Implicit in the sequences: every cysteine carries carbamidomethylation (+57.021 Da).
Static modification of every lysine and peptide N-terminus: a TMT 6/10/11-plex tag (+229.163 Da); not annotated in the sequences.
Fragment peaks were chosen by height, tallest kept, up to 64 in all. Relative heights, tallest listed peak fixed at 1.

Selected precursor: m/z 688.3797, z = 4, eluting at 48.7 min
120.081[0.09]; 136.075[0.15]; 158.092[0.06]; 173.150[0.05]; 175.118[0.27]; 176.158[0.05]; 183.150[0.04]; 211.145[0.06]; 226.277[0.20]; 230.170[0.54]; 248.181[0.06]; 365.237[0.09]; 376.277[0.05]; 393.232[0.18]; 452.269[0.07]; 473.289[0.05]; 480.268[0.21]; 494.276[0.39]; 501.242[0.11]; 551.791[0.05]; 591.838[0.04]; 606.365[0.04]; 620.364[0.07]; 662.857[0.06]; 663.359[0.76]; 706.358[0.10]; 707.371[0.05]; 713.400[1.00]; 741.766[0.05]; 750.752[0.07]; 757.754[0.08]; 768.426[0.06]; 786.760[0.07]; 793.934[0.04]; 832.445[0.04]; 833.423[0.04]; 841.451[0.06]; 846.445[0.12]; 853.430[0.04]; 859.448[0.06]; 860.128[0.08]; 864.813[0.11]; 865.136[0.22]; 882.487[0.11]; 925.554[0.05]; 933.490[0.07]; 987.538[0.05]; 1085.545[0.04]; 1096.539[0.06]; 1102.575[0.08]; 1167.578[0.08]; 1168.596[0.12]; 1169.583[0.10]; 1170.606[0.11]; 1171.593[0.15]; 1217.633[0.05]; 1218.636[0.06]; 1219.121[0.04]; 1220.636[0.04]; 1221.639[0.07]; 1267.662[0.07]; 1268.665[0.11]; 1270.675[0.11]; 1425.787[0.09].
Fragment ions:
175.118	y1
501.242	y3
987.538	y5
494.276	y5^2
1102.575	y6
551.791	y6^2
1425.787	y9
713.400	y9^2
757.754	y14^3
786.760	y15^3
393.232	b1
480.268	b2
706.358	b4
853.430	b5
663.359	b7^2
768.426	b9^2
882.487	b11^2
750.752	b13^3
158.092	y1-NH3
1085.545	y6-NH3
365.237	a1
452.269	a2
183.150	int PL-CO
211.145	int PL
473.289	int KD
925.554	int PLIDKE
120.081	F immonium
136.075	Y immonium
230.170	intact tag
Potential peptides: {"YSPEFKDPLIDKEYYR": "99%"}
PTMs: only the fixed ones | Chemical formula: C121[13C]12H199N24[15N]3O35 | Calculated monoisotopic mass: 2749.4936 Da | Precursor error: -1.4 ppm | Explained intensity: 64% | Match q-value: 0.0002 | From protein: Small ribosomal subunit protein uS7m (MRPS7, Q9Y2R9) | Taxon: Homo sapiens | Observed mass: 2749.490 Da | Order not fixed by the main ion series: P3-E4, K6-D7, P8-L9, K12-E13

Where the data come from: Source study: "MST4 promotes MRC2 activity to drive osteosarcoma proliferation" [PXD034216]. The sample originates from Homo sapiens. The sample: strain: SaOS-2; material: osteosarcoma cells; tmt mix: MST4 overexpression and empty vector control, three replicates each. Digestion: trypsin. The mass spectrometer used was Orbitrap Fusion, with HCD as the fragmentation method.